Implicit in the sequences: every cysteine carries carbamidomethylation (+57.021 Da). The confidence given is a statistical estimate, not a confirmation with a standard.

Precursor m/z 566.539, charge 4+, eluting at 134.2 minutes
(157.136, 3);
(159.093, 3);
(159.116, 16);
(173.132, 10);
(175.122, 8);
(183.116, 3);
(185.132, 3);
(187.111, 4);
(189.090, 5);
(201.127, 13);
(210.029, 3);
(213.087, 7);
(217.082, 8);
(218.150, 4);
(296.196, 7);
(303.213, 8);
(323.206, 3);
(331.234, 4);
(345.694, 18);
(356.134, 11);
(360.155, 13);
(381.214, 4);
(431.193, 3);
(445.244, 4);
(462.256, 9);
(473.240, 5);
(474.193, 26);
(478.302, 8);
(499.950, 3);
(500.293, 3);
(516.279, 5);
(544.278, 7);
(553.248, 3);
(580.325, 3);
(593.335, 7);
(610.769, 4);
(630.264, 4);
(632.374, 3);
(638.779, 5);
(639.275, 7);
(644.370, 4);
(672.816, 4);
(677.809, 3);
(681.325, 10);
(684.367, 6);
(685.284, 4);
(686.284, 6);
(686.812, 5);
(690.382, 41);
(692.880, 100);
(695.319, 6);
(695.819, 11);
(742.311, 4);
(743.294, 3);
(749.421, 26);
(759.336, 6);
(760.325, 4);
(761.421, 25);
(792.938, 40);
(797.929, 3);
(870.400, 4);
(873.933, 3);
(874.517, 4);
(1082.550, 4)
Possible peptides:
#1 SRDDPNGKFSDGLIAPDFLAK	0.99
Formula: C100H155N27O33; Monoisotopic mass: 2262.1281 Da; Intensity explained: 37%; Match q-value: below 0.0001; Order not shown by the fragments: S1-D4, P5-N6, F9-S10, D11-G12, A20-K21
What each peak is:
(157.136, 3) <unknown>;
(159.093, 3) <unknown>;
(159.116, 16) <unknown>;
(173.132, 10) <unknown>;
(175.122, 8) <unknown>;
(183.116, 3) <unknown>;
(185.132, 3) <unknown>;
(187.111, 4) <unknown>;
(189.090, 5) <unknown>;
(201.127, 13) <y2-NH3>;
(210.029, 3) <unknown>;
(213.087, 7) <unknown>;
(217.082, 8) <unknown>;
(218.150, 4) <y2>;
(296.196, 7) <unknown>;
(303.213, 8) <unknown>;
(323.206, 3) <unknown>;
(331.234, 4) <y3>;
(345.694, 18) <y6^2+>;
(356.134, 11) <unknown>;
(360.155, 13) <int. PDF>;
(381.214, 4) <y7^2+>;
(431.193, 3) <int. APDF>;
(445.244, 4) <unknown>;
(462.256, 9) <unknown>;
(473.240, 5) <int. PDFL>;
(474.193, 26) <b4>;
(478.302, 8) <y4>;
(499.950, 3) <unknown>;
(500.293, 3) <unknown>;
(516.279, 5) <unknown>;
(544.278, 7) <int. PDFLA>;
(553.248, 3) <unknown>;
(580.325, 3) <y11^2+>;
(593.335, 7) <y5>;
(610.769, 4) <unknown>;
(630.264, 4) <b12-NH3^2+>;
(632.374, 3) <unknown>;
(638.779, 5) <b12^2+>;
(639.275, 7) <unknown>;
(644.370, 4) <unknown>;
(672.816, 4) <unknown>;
(677.809, 3) <unknown>;
(681.325, 10) <unknown>;
(684.367, 6) <unknown>;
(685.284, 4) <b6>;
(686.284, 6) <unknown>;
(686.812, 5) <b13-NH3^2+>;
(690.382, 41) <y6>;
(692.880, 100) <unknown>;
(695.319, 6) <b13^2+>;
(695.819, 11) <unknown>;
(742.311, 4) <b7>;
(743.294, 3) <unknown>;
(749.421, 26) <unknown>;
(759.336, 6) <unknown>;
(760.325, 4) <unknown>;
(761.421, 25) <y7>;
(792.938, 40) <unknown>;
(797.929, 3) <unknown>;
(870.400, 4) <b8>;
(873.933, 3) <unknown>;
(874.517, 4) <y8>;
(1082.550, 4) <unknown>

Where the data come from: The sample comes from Arabidopsis thaliana. Recorded for this sample: material: seedlings, GFP immunoprecipitate. The proteins had been digested by trypsin. Spectra from Q Exactive Plus.